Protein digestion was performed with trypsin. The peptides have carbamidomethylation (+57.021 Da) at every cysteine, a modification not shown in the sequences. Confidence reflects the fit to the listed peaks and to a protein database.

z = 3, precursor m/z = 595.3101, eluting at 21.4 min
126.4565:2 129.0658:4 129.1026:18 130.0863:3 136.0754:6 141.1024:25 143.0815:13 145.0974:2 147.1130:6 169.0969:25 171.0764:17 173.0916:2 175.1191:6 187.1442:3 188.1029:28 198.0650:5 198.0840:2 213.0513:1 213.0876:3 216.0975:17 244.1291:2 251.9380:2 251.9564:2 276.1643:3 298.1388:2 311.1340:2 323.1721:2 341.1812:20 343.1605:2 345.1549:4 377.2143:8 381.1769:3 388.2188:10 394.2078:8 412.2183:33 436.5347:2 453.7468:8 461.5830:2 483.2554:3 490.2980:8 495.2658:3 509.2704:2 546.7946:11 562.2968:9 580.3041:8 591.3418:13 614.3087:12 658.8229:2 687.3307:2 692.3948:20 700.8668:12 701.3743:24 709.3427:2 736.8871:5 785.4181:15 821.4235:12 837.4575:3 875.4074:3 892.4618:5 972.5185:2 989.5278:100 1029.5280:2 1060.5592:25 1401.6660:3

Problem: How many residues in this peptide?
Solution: 17 amino acid residues.

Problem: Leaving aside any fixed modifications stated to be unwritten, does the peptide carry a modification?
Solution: No reportable modification.

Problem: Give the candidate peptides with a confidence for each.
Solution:
1. NTPAPDKAPAETTITTR (confident)

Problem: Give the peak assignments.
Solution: [(141.1024, "internal-PA-CO"), (169.0969, "internal-PA"), (175.1191, "y1"), (188.1029, "a2"), (198.0840, "b2-H2O"), (213.0876, "internal-PD"), (216.0975, "b2"), (244.1291, "internal-DK"), (276.1643, "y2"), (298.1388, "internal-PAE"), (341.1812, "internal-PDK"), (377.2143, "y3"), (381.1769, "internal-PAPD"), (412.2183, "internal-APDK"), (490.2980, "y4"), (495.2658, "y9^2"), (509.2704, "internal-PAPDK"), (580.3041, "internal-PAPDKA"), (591.3418, "y5"), (692.3948, "y6"), (700.8668, "y13^2"), (821.4235, "y7"), (892.4618, "b9"), (972.5185, "y9-NH3"), (989.5278, "y9"), (1060.5592, "y10")]

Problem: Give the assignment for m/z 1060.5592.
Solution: m/z 1060.5592 is assigned as y10, that is, the last 10 residues (APAETTITTR), charge 1+.